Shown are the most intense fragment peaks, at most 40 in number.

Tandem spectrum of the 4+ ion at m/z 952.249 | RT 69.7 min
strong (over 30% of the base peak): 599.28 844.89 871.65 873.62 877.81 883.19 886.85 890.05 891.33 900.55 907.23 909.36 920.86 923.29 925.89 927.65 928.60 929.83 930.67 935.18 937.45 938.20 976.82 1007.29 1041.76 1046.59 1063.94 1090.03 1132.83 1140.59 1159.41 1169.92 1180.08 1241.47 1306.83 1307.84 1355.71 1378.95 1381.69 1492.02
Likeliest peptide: no peptide assigned
Precursor neutral mass: 3804.967 Da

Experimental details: The material is from Bacillus subtilis subsp. subtilis str. 168. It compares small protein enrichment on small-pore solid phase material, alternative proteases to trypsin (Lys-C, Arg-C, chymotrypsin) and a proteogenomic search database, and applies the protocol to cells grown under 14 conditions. Recorded for this sample: strain: 168 trp+; material: cells (intracellular proteins); extract: Lys-C digest; method: LTQ Orbitrap Elite, CID. The peptides come from proteins digested with trypsin. Method used for fragmentation: CID. MS2 resolution: low (0.5 m/z tolerance).